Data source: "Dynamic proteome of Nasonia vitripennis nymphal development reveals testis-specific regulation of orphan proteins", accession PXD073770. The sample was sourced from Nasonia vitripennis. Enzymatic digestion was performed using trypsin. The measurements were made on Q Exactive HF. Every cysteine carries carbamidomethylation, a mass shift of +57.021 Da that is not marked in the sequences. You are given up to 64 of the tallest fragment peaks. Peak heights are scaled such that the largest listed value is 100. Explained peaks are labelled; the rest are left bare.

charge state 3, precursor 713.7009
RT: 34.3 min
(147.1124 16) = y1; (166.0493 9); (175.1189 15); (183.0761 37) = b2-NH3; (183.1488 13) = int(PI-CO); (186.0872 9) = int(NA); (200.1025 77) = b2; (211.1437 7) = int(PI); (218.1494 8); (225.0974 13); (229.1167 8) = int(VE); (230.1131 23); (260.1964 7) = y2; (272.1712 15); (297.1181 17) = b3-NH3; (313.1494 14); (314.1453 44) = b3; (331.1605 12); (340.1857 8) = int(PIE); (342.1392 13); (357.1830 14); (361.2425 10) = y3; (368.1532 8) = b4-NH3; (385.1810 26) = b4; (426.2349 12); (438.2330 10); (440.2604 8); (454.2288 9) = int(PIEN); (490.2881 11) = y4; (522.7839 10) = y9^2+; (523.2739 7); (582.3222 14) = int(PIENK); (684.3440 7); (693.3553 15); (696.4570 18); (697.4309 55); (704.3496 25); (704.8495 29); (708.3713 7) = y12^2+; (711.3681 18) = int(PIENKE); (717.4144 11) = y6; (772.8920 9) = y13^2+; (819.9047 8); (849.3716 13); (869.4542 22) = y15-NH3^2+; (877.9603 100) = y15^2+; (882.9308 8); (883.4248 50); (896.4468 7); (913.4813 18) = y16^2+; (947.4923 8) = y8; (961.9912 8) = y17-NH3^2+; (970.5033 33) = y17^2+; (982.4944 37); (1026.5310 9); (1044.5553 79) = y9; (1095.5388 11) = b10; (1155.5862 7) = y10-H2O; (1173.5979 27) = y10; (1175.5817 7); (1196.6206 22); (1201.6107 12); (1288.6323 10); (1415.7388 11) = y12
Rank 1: AQNAPIENKEPTEQVETIK
Confidence in the match: 0.99
PTMs: none
Intensity explained: 58%
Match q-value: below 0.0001
Order taken from the database: A1-Q2, P5-I6, N8-K9, T12-E13, Q14-V15